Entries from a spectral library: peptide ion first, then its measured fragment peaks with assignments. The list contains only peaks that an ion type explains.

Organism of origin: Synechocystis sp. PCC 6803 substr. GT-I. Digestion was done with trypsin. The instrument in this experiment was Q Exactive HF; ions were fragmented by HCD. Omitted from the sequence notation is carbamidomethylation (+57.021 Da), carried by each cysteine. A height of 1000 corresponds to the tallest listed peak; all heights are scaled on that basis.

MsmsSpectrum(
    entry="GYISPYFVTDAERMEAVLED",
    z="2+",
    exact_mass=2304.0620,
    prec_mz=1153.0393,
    data=[
    (193.097, 365, "a2"),
    (201.124, 377, "internal IS"),
    (215.139, 240, "internal LE-CO"),
    (221.092, 470, "b2"),
    (233.129, 191, "internal PY-CO"),
    (243.134, 607, "internal LE"),
    (245.077, 400, "y2-H2O"),
    (261.124, 242, "internal PY"),
    (263.087, 184, "y2"),
    (334.176, 469, "b3"),
    (348.156, 150, "internal SPY"),
    (376.170, 257, "y3"),
    (408.192, 252, "internal PYF"),
    (421.208, 413, "b4"),
    (495.223, 134, "internal SPYF"),
    (962.466, 131, "y8"),
    (1162.540, 284, "y10"),
    (1277.569, 256, "y11"),
    (1378.617, 776, "y12"),
    (1477.684, 611, "y13"),
    (1624.760, 462, "y14"),
    (1759.798, 190, "b15"),
    (1787.821, 179, "y15"),
    (1830.841, 193, "b16"),
    (1884.871, 1000, "y16"),
    (1929.906, 298, "b17"),
    (1971.904, 348, "y17")
]
)
Posterior probability: 99%

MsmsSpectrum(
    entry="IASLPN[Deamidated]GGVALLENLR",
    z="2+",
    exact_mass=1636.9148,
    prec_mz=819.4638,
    data=[
    (157.134, 57, "a2"),
    (173.129, 67, "internal SL-CO"),
    (175.119, 33, "y1"),
    (183.149, 40, "internal LP-CO"),
    (185.129, 179, "b2"),
    (201.124, 29, "internal SL"),
    (211.144, 53, "internal LP"),
    (213.087, 30, "internal PN[Deamidated]"),
    (254.150, 381, "b3-H2O"),
    (270.108, 28, "internal PN[Deamidated]G"),
    (272.161, 395, "b3"),
    (288.203, 56, "y2"),
    (367.234, 114, "b4-H2O"),
    (426.199, 56, "internal PN[Deamidated]GGV"),
    (531.290, 42, "y4"),
    (627.346, 861, "y12 2+"),
    (644.372, 75, "y5"),
    (683.889, 53, "y13 2+"),
    (757.457, 70, "y6"),
    (828.494, 162, "y7"),
    (984.583, 71, "y9"),
    (1041.606, 196, "y10"),
    (1156.633, 168, "y11"),
    (1235.675, 70, "y12-H2O"),
    (1253.686, 1000, "y12")
]
)
Posterior probability: 99%

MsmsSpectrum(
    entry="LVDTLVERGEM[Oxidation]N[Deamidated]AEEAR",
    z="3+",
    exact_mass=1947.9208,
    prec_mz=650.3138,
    data=[
    (175.119, 72, "y1"),
    (185.165, 831, "a2"),
    (188.103, 96, "y3 2+"),
    (213.160, 251, "b2"),
    (246.156, 141, "y2"),
    (328.187, 68, "b3"),
    (429.233, 57, "b4"),
    (575.277, 242, "y5"),
    (654.779, 70, "y11 2+"),
    (655.280, 73, "y11 2+ iso1"),
    (672.311, 152, "y12-CH4SO 2+"),
    (690.307, 57, "y6"),
    (704.312, 265, "y12 2+"),
    (760.855, 216, "y13 2+"),
    (779.379, 124, "y14-CH4SO 2+"),
    (811.380, 227, "y14 2+"),
    (836.893, 639, "y15-CH4SO 2+"),
    (859.888, 145, "y15-H2O 2+"),
    (868.891, 1000, "y15 2+"),
    (886.426, 64, "y16-CH4SO 2+"),
    (918.427, 142, "y16 2+")
]
)
Posterior probability: 99%